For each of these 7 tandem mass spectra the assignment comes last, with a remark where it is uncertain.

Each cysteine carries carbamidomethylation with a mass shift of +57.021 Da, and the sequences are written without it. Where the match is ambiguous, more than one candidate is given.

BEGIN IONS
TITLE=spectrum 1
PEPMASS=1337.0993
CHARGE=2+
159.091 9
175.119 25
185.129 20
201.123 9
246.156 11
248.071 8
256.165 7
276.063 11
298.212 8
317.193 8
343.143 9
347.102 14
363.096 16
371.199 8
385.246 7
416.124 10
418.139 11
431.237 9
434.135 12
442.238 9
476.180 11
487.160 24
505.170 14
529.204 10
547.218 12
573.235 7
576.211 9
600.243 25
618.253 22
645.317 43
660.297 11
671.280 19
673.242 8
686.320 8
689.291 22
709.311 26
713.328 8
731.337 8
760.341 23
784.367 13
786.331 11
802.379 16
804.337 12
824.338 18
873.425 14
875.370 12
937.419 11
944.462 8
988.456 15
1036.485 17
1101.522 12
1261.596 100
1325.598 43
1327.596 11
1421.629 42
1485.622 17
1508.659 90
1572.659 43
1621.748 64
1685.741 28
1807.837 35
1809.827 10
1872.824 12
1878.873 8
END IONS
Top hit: LALSCDAAWLSCPQYLDMM[Oxidation]NAAR
ID confidence: 0.50
Not ruled out: LALSCDAAWLSCPQYLDM[Oxidation]MNAAR (prob. 0.45)
The fragments leave the site open.
Observed mass: 2672.184 Da
Peak labels for the first candidate:
| m/z | ion |
|---|---|
| 175.119 | y1 |
| 246.156 | y2 |
| 317.193 | y3 |
| 431.237 | y4 |
| 709.311 | y6 |
| 824.338 | y7 |
| 937.419 | y8 |
| 1325.598 | y11 |
| 1485.622 | y12 |
| 1572.659 | y13 |
| 1685.741 | y14 |
| 185.129 | b2 |
| 298.212 | b3 |
| 385.246 | b4 |
| 660.297 | b6 |
| 731.337 | b7 |
| 802.379 | b8 |
| 988.456 | b9 |
| 645.317 | y6-CH4SO |
| 760.341 | y7-CH4SO |
| 873.425 | y8-CH4SO |
| 1036.485 | y9-CH4SO |
| 1261.596 | y11-CH4SO |
| 1421.629 | y12-CH4SO |
| 1508.659 | y13-CH4SO |
| 1621.748 | y14-CH4SO |
| 713.328 | b7-H2O |
| 784.367 | b8-H2O |
| 347.102 | int. CDA |
| 363.096 | int. SCD |
| 418.139 | int. CDAA |
| 434.135 | int. SCDA |
| 476.180 | int. LSCD |
| 159.091 | imm(W) |

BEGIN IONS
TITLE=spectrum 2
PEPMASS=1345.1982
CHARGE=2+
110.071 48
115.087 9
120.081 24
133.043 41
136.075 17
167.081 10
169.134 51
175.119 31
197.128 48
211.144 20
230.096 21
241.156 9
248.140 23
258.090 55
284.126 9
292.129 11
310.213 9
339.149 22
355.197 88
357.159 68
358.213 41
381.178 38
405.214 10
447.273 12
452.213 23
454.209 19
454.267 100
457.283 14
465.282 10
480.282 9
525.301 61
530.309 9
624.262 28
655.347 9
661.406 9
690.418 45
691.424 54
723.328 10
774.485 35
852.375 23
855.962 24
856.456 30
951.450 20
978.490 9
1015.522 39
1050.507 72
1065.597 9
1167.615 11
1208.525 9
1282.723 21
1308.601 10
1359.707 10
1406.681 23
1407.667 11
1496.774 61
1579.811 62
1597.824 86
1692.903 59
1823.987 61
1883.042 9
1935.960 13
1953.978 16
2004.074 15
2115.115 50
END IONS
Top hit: VPCPPGEAGDVEVVPVLHTLIYQIS
ID confidence: 0.55
Not ruled out: PVVTQPM[Oxidation]GGIELKFIEREGWETR at M+1 (prob. 0.15)
Different peptides fit this precursor.
Observed mass: 2688.382 Da
Peak labels for the first candidate:
| m/z | ion |
|---|---|
| 197.128 | b2 |
| 357.159 | b3 |
| 454.209 | b4 |
| 1208.525 | b12 |
| 1953.978 | b19 |
| 339.149 | b3-H2O |
| 1935.960 | b19-H2O |
| 169.134 | a2 |
| 110.071 | imm(H) |
| 133.043 | imm(C(cam)) |
| 136.075 | imm(Y) |

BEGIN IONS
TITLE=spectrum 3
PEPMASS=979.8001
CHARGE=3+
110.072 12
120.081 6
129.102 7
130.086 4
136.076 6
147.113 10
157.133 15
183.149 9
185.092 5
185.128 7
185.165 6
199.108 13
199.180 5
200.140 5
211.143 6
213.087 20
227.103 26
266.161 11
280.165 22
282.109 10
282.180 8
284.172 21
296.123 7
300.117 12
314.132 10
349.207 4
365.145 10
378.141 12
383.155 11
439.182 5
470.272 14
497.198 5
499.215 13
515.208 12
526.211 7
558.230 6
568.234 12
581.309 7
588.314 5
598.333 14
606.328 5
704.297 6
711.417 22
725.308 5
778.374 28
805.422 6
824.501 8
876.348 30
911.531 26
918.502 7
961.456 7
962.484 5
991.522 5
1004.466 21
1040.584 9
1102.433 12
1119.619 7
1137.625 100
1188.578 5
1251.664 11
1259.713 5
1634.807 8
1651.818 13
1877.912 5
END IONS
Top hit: ALPLS[Phospho]PTQGDPEPDSTNPESIIQSVHK
ID confidence: 0.90
Mods: phosphorylation on S5
Formula: C123H198N33O48P
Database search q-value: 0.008
Observed mass: 2936.378 Da
Peak labels:
| m/z | ion |
|---|---|
| 147.113 | y1 |
| 284.172 | y2 |
| 470.272 | y4 |
| 598.333 | y5 |
| 711.417 | y6 |
| 824.501 | y7 |
| 911.531 | y8 |
| 1040.584 | y9 |
| 1137.625 | y10 |
| 1251.664 | y11 |
| 1651.818 | y15 |
| 1877.912 | y17 |
| 1188.578 | y22++ |
| 185.128 | b2 |
| 282.180 | b3 |
| 129.102 | y1-H2O |
| 130.086 | y1-NH3 |
| 266.161 | y2-H2O |
| 581.309 | y5-NH3 |
| 1119.619 | y10-H2O |
| 1634.807 | y15-NH3 |
| 962.484 | b10-H3PO4 |
| 157.133 | a2 |
| 183.149 | int. LP-CO |
| 185.092 | int. DP-CO |
| 199.108 | int. PT |
| 211.143 | int. LP |
| 213.087 | int. DP |
| 227.103 | int. PE |
| 282.109 | int. PDS-H2O |
| 296.123 | int. PES-H2O |
| 300.117 | int. PDS |
| 314.132 | int. PES |
| 378.141 | int. PLS[Phospho] |
| 439.182 | int. DPEP |
| 499.215 | int. PTQGD |
| 515.208 | int. PDSTN |
| 526.211 | int. PEPDS |
| 704.297 | int. PLS[Phospho]PTQ |
| 110.072 | imm(H) |

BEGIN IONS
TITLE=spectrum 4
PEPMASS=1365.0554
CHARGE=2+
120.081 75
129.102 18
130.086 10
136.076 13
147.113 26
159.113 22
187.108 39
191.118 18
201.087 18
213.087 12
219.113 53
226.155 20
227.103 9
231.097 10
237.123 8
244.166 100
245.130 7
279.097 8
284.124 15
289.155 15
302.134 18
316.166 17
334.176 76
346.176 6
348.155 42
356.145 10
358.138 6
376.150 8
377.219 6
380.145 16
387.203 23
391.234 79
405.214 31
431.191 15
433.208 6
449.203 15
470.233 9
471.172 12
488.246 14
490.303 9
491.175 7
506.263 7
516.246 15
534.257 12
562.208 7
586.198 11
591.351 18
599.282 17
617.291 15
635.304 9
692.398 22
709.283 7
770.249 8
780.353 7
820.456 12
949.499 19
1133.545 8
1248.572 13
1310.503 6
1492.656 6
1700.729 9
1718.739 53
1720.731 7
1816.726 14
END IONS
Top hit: SVFAETYDPEEDDS[Phospho]DEGATTVFPK
ID confidence: 0.95
Mods: phosphorylation on S14
Formula: C115H166N25O50P
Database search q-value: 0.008
Protein match: cAMP-dependent protein kinase type II regulatory subunit (LOC118266314, A0A2H1V1E6)
Location: 86-109
Observed mass: 2728.096 Da
Peak labels:
| m/z | ion |
|---|---|
| 147.113 | y1 |
| 244.166 | y2 |
| 391.234 | y3 |
| 490.303 | y4 |
| 591.351 | y5 |
| 692.398 | y6 |
| 820.456 | y8 |
| 949.499 | y9 |
| 1816.726 | y16 |
| 187.108 | b2 |
| 334.176 | b3 |
| 405.214 | b4 |
| 534.257 | b5 |
| 635.304 | b6 |
| 129.102 | y1-H2O |
| 130.086 | y1-NH3 |
| 226.155 | y2-H2O |
| 1133.545 | y11-H3PO4 |
| 1248.572 | y12-H3PO4 |
| 1492.656 | y14-H3PO4 |
| 1718.739 | y16-H3PO4 |
| 316.166 | b3-H2O |
| 387.203 | b4-H2O |
| 516.246 | b5-H2O |
| 617.291 | b6-H2O |
| 780.353 | b7-H2O |
| 159.113 | a2 |
| 377.219 | a4 |
| 506.263 | a5 |
| 191.118 | int. FA-CO |
| 201.087 | int. AE |
| 213.087 | int. DP |
| 219.113 | int. FA |
| 227.103 | int. PE |
| 231.097 | int. ET |
| 245.130 | int. FP |
| 279.097 | int. YD |
| 284.124 | int. AET-H2O |
| 302.134 | int. AET |
| 348.155 | int. FAE |
| 356.145 | int. PEE |
| 376.150 | int. YDP |
| 380.145 | int. TYD |
| 449.203 | int. FAET |
| 471.172 | int. DPEE |
| 586.198 | int. PEEDD |
| 120.081 | imm(F) |
| 136.076 | imm(Y) |

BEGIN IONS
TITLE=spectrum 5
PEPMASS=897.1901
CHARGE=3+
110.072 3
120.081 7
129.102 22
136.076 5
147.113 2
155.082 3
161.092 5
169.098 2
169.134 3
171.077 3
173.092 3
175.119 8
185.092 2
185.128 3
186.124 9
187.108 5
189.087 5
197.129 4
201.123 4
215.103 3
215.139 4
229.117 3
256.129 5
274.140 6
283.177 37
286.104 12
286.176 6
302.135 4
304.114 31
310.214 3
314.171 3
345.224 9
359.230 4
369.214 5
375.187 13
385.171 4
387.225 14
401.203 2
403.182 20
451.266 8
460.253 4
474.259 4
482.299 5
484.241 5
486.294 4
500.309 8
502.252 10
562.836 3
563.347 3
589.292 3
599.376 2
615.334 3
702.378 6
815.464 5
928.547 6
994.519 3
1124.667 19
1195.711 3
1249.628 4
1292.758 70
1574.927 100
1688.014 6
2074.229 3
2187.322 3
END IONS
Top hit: TSDVVITTALIPGKPAPVLILEDAVR at M+1
ID confidence: 0.99
Mods: none
Formula: C122H210N30O37
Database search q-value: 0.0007
Observed mass: 2688.548 Da (M+1 peak)
Peak labels:
| m/z | ion |
|---|---|
| 175.119 | y1 |
| 345.224 | y3 |
| 460.253 | y4 |
| 589.292 | y5 |
| 702.378 | y6 |
| 815.464 | y7 |
| 928.547 | y8 |
| 1124.667 | y10 |
| 562.836 | y10++ |
| 1195.711 | y11 |
| 1292.758 | y12 |
| 1574.927 | y15 |
| 1688.014 | y16 |
| 2074.229 | y20 |
| 2187.322 | y21 |
| 189.087 | b2 |
| 304.114 | b3 |
| 403.182 | b4 |
| 502.252 | b5 |
| 615.334 | b6 |
| 171.077 | b2-H2O |
| 286.104 | b3-H2O |
| 385.171 | b4-H2O |
| 484.241 | b5-H2O |
| 161.092 | a2 |
| 375.187 | a4 |
| 474.259 | a5 |
| 155.082 | int. PG |
| 169.098 | int. PA |
| 169.134 | int. PV-CO |
| 173.092 | int. TA |
| 185.128 | int. AL |
| 186.124 | int. GK |
| 187.108 | int. DV-CO |
| 197.129 | int. PV |
| 215.103 | int. DV |
| 215.139 | int. IT |
| 256.129 | int. TTA-H2O |
| 274.140 | int. TTA |
| 283.177 | int. PGK |
| 286.176 | int. TAL |
| 302.135 | int. SDV |
| 310.214 | int. PVL |
| 314.171 | int. DVV |
| 387.225 | int. ITTA |
| 401.203 | int. SDVV |
| 451.266 | int. PGKPA |

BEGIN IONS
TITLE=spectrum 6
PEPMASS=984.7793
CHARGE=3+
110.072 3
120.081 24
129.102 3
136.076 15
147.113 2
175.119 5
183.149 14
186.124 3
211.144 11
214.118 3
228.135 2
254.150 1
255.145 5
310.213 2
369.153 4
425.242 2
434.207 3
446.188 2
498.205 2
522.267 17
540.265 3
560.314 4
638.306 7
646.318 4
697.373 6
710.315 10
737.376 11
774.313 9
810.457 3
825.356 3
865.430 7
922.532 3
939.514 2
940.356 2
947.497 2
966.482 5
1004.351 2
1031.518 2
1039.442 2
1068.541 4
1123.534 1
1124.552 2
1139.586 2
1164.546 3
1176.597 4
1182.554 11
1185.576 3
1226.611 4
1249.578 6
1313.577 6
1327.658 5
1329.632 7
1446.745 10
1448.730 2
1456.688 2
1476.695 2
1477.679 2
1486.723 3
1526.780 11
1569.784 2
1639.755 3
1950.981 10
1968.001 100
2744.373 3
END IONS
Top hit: HGGLCLVQTTDFFYPLVDDPYM[Dioxidation]M[Oxidation]GK
ID confidence: 0.30
Not ruled out: HGGLCLVQTTDFFYPLVDDP[Oxidation]YM[Dioxidation]MGK (prob. 0.05)
The fragments leave the site open.
Observed mass: 2951.316 Da
Peak labels for the first candidate:
| m/z | ion |
|---|---|
| 147.113 | y1 |
| 774.313 | y6 |
| 1313.577 | y11 |
| 638.306 | b6 |
| 737.376 | b7 |
| 865.430 | b8 |
| 966.482 | b9 |
| 1182.554 | b11 |
| 1329.632 | b12 |
| 1476.695 | b13 |
| 1639.755 | b14 |
| 129.102 | y1-H2O |
| 186.124 | y2-H2O |
| 710.315 | y6-CH4SO |
| 1039.442 | y9-CH4SO |
| 1249.578 | y11-CH4SO |
| 1164.546 | b11-H2O |
| 228.135 | int. GGL |
| 310.213 | int. PLV |
| 425.242 | int. PLVD |
| 446.188 | int. QTTD |
| 540.265 | int. PLVDD |
| 110.072 | imm(H) |
| 120.081 | imm(F) |
| 136.076 | imm(Y) |

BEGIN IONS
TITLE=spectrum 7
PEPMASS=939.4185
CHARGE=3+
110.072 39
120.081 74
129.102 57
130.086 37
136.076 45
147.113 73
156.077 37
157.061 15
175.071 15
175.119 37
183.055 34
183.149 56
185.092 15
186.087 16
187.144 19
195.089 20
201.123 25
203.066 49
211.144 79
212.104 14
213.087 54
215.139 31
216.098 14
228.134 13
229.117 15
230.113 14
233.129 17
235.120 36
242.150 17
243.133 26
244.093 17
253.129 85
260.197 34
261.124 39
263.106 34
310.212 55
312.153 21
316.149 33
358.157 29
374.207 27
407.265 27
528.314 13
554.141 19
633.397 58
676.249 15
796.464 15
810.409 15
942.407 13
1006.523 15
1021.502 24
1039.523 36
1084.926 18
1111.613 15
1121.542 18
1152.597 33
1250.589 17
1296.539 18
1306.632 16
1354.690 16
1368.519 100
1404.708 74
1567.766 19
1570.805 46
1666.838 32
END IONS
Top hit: SDLEDGSVIQGNDVVEDDDQLQFLK with a calcium ion in place of two protons (+37.947 Da) (unlocalised)
ID confidence: 0.40
Observed mass: 2815.234 Da
Peak labels:
| m/z | ion |
|---|---|
| 147.113 | y1 |
| 260.197 | y2 |
| 407.265 | y3 |
| 1006.523 | y8 |
| 1121.542 | y9 |
| 1250.589 | y10 |
| 203.066 | b2 |
| 316.149 | b3 |
| 1368.519 | b13 |
| 129.102 | y1-H2O |
| 130.086 | y1-NH3 |
| 942.407 | y16-NH3++ |
| 175.071 | a2 |
| 120.081 | imm(F) |

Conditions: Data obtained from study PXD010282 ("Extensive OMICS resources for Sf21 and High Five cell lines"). The study covers Spodoptera frugiperda and Trichoplusia ni. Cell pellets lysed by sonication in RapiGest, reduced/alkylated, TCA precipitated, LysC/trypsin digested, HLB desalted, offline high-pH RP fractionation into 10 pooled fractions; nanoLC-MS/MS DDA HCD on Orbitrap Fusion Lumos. The digesting enzyme was trypsin. Fragments with a clear isotope pattern were recalculated as singly charged ions.